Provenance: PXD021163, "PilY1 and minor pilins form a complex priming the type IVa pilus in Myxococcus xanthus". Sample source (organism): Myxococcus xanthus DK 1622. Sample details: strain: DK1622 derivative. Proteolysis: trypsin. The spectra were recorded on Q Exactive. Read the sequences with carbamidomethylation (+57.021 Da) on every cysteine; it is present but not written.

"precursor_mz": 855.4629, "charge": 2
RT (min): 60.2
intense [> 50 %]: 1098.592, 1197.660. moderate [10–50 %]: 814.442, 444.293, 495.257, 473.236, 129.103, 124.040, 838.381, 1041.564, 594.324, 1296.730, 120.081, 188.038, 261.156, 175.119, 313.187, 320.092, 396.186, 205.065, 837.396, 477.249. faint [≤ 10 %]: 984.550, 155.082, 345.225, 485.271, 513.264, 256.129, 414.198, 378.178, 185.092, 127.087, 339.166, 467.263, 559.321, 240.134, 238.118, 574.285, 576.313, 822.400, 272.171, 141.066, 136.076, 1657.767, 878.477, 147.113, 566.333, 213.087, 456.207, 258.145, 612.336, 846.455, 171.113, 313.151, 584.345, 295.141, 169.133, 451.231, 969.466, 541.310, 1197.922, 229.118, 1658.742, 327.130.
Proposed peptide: GPTGTVVGGGLPSAN(deam)VGLR
Conf.: firm, 99%
Molecular formula: C73H124N22O25; Mass error: +0.3 ppm; Bond coverage: 13 of 18; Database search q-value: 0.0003; Taxon: Myxococcus xanthus; Observed mass: 1708.911 Da
Annotation: 127.087 a(2); 155.082 b(2); 171.113 int GL; 175.119 y(1); 185.092 int PS; 238.118 b(3)-H2O; 240.134 int GTV-H2O; 256.129 b(3); 258.145 int GTV; 295.141 b(4)-H2O; 313.151 b(4); 313.187 int VVGG; 345.225 y(3); 396.186 b(5)-H2O; 414.198 b(5); 444.293 y(4); 485.271 a(6); 495.257 b(6)-H2O; 513.264 b(6); 559.321 y(5); 584.345 a(7); 594.324 b(7)-H2O; 612.336 b(7); 814.442 y(8); 846.455 precursor-H2O^2+; 878.477 b(11)-H2O; 984.550 y(10); 1041.564 y(11); 1098.592 y(12); 1197.660 y(13); 1296.730 y(14)